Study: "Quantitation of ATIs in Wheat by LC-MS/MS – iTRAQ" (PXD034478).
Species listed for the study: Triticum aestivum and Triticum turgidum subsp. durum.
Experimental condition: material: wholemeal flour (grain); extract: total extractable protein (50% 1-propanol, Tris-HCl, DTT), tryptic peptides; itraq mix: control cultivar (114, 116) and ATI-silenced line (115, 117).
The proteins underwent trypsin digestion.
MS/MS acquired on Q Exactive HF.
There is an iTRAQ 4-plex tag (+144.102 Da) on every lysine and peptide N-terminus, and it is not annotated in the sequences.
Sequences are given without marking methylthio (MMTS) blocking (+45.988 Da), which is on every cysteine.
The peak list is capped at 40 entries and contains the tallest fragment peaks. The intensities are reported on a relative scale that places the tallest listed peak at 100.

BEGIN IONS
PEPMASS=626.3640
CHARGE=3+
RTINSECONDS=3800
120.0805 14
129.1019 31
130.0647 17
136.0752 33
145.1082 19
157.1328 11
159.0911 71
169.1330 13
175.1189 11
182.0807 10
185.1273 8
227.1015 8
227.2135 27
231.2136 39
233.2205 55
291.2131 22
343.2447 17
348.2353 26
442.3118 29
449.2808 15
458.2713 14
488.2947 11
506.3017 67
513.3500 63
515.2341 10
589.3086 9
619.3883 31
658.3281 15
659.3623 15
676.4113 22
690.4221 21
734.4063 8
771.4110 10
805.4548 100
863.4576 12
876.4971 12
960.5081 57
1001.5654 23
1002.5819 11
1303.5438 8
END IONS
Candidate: VVVAYEPVWAIGTGK, probability 99%
Formula: C84[13C]6H141N19[15N]2O22
Monoisotopic mass: 1876.0702 Da
Error: -0.0 ppm
Explained intensity: 61%
Bonds covered: 13 of 14
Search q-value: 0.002
Termini: one end was not made by the enzyme
Residues the ladder does not order: V1-V2
Peak annotations: 805.4548 [b6]; 159.0911 [imm(W)]; 506.3017 [y4]; 513.3500 [b4]; 136.0752 [imm(Y)]; 619.3883 [y5]; 442.3118 [b3]; 348.2353 [y2]; 1001.5654 [b8]; 676.4113 [b5]; 291.2131 [y1]; 690.4221 [y6]; 145.1082 [tag ion]; 343.2447 [b2]; 449.2808 [y3]; 876.4971 [y7]; 157.1328 [int. AI-CO]; 488.2947 [y8++]; 227.1015 [int. EP]; 185.1273 [int. AI]